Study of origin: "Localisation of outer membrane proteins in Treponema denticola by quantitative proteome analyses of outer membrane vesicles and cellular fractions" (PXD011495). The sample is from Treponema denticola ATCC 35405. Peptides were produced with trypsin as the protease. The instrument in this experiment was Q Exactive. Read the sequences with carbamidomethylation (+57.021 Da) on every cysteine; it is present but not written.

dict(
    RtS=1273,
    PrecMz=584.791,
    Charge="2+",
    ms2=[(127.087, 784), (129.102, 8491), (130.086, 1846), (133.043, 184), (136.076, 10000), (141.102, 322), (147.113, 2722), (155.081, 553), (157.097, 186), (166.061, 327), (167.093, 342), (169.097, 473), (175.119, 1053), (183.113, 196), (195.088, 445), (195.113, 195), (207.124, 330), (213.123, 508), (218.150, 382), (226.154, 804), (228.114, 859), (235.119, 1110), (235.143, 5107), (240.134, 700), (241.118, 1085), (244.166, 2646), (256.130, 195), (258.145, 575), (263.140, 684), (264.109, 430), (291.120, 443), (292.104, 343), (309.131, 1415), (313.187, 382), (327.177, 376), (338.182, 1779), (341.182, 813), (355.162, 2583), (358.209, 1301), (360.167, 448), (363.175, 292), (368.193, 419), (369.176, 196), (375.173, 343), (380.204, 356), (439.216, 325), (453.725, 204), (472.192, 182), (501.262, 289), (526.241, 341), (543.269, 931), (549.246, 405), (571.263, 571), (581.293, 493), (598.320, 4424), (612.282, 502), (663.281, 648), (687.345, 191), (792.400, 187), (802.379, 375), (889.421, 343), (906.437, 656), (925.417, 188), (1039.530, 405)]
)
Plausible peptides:
#1 YVNGHPE[+14.0157]NPK: 0.90
Modified residues: methylation on E7
Intensity explained: 76%
Protein: Ornithine cyclodeaminase (arcB, Q73J22)
Measured neutral mass: 1167.567 Da
Fragment assignments: {"y1-H2O": 129.102, "y1-NH3": 130.086, "immonium Y": 136.076, "y1": 147.113, "int. GH-CO": 167.093, "int. GH": 195.088, "int. HP-CO": 207.124, "int. PE[+14.0157]-CO": 213.123, "y2-H2O": 226.154, "int. HP": 235.119, "a2": 235.143, "int. PE[+14.0157]": 241.118, "y2": 244.166, "b2": 263.140, "int. NGH": 309.131, "y3-NH3": 341.182, "int. PE[+14.0157]N": 355.162, "y3": 358.209, "y6^2+": 368.193, "y8^2+": 453.725, "y4": 501.262, "a5": 543.269, "b5": 571.263, "y5-NH3": 581.293, "y5": 598.320, "y7": 792.400, "y8-NH3": 889.421, "y8": 906.437, "b8": 925.417}